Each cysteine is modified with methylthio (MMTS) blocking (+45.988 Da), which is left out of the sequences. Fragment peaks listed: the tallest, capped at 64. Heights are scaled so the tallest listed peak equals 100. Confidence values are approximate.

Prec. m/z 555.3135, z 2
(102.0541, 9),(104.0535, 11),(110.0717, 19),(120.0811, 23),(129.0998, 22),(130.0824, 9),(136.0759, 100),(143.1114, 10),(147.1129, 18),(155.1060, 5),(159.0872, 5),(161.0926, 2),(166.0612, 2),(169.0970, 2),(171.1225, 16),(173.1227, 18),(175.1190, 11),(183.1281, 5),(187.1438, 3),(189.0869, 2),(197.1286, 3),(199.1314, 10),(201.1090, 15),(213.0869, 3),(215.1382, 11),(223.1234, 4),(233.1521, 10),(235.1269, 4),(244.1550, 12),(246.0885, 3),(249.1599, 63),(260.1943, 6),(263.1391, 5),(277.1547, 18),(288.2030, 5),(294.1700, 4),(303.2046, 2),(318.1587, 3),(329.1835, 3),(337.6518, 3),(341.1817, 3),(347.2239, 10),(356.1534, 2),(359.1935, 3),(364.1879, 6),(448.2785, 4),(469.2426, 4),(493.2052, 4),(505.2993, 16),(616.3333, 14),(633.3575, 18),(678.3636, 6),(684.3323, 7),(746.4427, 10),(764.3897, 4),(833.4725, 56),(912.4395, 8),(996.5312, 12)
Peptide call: LYSIQGTSLK
Match probability: 0.99
Modifications: none
Chemical formula: C50H84N12O16
Calculated monoisotopic mass: 1108.6128 Da
Precursor mass error: -0.3 ppm
Source protein: WD repeat-containing protein 1 (WDR1, O93277)
Position in protein: 473-482
Organism: Gallus gallus
Neutral mass: 1108.612 Da
Matched peaks: 136.0759 imm. Y; 147.1129 y1; 161.0926 int(TS-CO); 189.0869 int(TS); 249.1599 a2; 260.1943 y2; 277.1547 b2; 329.1835 int(SIQ); 347.2239 y3; 359.1935 int(GTSL); 364.1879 b3; 448.2785 y4; 505.2993 y5; 616.3333 y6-NH3; 633.3575 y6; 746.4427 y7; 833.4725 y8; 996.5312 y9

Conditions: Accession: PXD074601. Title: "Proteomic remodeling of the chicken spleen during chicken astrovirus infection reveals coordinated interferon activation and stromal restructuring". Organism(s): Gallus gallus. Spleen homogenized in SDS buffer, FASP digestion with trypsin/LysC after TCEP reduction and MMTS alkylation; nanoAcquity UPLC RP-18 160 min gradient, Q Exactive, data-dependent top-12 MS/MS, label-free quantification. Conditions of this sample: strain: specific-pathogen-free White Leghorn; material: spleen; time: 4 days post-infection. Proteolytic enzyme: trypsin. Mass spectrometer used: Q Exactive.